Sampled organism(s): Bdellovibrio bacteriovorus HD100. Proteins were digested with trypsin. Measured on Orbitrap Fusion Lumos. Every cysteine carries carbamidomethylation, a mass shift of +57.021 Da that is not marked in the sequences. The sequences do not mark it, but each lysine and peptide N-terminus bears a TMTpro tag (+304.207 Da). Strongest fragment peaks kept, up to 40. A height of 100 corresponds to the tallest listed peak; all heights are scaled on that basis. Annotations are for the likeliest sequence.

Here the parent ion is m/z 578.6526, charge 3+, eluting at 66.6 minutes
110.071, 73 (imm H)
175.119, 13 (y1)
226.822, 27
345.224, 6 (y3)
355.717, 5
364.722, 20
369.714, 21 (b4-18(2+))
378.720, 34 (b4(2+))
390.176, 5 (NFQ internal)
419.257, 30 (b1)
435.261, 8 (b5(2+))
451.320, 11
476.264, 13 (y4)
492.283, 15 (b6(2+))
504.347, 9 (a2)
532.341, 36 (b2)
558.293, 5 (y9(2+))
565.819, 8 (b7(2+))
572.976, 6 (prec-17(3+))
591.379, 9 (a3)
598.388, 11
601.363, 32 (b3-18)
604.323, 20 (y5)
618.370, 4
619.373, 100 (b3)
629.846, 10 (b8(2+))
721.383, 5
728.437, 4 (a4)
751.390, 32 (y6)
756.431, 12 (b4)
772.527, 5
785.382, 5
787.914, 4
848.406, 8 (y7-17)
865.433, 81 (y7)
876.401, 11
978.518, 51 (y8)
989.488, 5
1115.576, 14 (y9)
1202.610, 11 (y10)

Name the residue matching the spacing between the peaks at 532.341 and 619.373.
Between the peaks lies a gap of 87.032, matching serine (S), for which the residue mass is 87.032.

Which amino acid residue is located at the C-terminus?
Arginine, written R.

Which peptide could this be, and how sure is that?
  NLSHLNFQMAVR | 0.99

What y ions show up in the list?
y1, y3, y4, y5, y6, y7, y8, y9 and y10.